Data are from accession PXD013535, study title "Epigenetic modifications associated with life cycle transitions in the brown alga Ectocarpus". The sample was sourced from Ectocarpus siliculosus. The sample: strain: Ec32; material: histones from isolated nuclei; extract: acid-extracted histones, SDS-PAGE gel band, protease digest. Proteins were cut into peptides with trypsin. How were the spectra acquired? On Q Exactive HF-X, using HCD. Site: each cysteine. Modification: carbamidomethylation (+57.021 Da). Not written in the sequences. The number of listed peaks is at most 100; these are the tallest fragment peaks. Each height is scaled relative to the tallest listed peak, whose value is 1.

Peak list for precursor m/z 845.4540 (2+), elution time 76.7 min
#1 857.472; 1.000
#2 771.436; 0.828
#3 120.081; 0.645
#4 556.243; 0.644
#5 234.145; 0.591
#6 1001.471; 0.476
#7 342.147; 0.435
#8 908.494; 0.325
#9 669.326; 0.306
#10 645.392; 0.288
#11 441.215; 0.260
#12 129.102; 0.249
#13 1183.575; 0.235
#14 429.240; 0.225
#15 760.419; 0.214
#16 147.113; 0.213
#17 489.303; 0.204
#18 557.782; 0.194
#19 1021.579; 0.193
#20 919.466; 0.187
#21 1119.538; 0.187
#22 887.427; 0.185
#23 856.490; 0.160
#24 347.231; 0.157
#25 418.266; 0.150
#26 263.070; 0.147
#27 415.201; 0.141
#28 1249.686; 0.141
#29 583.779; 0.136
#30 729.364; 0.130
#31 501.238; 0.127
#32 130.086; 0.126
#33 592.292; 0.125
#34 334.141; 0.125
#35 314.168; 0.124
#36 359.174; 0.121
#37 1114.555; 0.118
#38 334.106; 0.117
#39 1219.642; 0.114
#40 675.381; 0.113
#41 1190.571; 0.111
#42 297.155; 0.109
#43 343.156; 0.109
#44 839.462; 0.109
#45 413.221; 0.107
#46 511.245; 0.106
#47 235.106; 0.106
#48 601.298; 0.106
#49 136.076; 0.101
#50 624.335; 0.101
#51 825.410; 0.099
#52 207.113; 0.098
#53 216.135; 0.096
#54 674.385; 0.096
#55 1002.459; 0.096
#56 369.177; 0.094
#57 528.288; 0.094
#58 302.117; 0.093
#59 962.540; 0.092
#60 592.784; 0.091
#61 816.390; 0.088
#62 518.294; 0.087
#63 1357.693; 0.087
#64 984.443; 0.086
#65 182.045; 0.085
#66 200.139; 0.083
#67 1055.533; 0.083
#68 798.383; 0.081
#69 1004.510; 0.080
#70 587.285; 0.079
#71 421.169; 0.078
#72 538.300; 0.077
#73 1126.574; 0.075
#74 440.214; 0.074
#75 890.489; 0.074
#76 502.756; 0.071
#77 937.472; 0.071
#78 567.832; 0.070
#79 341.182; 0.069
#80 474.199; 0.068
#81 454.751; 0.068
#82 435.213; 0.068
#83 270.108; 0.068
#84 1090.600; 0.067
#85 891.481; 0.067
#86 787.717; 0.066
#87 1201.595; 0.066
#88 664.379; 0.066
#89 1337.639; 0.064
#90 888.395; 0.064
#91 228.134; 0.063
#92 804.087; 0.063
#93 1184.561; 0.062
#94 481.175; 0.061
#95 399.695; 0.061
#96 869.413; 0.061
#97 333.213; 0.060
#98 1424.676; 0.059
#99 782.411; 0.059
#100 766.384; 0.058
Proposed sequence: [-17.0265]-QMVVDIIHPGVANVSK (0.99)
Modifications: cyclisation to pyroglutamate on the N-terminus; Bonds covered: 11 of 15; Species: Ectocarpus siliculosus; Observed mass: 1688.893 Da; Residues the ladder does not order: Q1-V3, G10-V11, A12-N13
Identified fragments:
y1 147.113
y2 234.145
y3 333.213
y5 518.294
y7 674.385
y8 771.436
y9 908.494
y9(2+) 454.751
y10 1021.579
y11(2+) 567.832
y12 1249.686
b3 342.147
b4 441.215
b5 556.243
b6 669.326
b7 782.411
b8 919.466
b13 1357.693
y1-H2O 129.102
y1-NH3 130.086
y2-H2O 216.135
y9-H2O 890.489
b10-H2O 1055.533
a4 413.221
a8 891.481
int. GVA 228.134
int. VVD 314.168
int. PGVANV 538.300